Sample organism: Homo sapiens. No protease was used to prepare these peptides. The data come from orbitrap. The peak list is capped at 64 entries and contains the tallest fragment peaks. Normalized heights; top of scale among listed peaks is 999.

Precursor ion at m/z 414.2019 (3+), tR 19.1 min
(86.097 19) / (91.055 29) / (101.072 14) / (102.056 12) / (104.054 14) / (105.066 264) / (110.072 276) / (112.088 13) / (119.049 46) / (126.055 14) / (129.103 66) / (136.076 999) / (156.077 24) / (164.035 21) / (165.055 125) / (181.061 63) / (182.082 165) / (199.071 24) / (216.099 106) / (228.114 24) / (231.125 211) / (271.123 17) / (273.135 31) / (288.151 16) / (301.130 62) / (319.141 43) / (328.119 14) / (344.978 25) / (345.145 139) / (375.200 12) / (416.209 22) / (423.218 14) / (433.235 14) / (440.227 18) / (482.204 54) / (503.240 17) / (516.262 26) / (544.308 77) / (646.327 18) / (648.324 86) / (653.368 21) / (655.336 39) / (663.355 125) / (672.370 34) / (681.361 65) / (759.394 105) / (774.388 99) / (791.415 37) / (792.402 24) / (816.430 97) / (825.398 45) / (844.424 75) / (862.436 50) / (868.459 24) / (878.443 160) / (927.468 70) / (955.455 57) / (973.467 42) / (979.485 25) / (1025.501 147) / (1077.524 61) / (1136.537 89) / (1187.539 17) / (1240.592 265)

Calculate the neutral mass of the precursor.
1239.584 Da. Working: subtract the proton mass 1.00728 from the m/z, then multiply by 3.

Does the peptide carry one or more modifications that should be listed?
None to report.

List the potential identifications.
1. SQMRQKHYY: 99%

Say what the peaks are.
101.07: immonium Q
104.05: immonium M
110.07: immonium H
112.09: immonium R-NH3
136.08: immonium Y
182.08: y1
199.07: b2-NH3
216.10: b2
273.14: HY-CO internal
288.15: MR internal
301.13: HY internal
319.14: a3
345.15: y2
416.21: QMR internal
482.20: y3
503.24: b4
759.39: b6
878.44: b7-H2O
1025.50: y7
1136.54: y8-NH3
1240.59: prec

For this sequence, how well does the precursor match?
The m/z calculates to 414.2012, so the error is +1.6 ppm.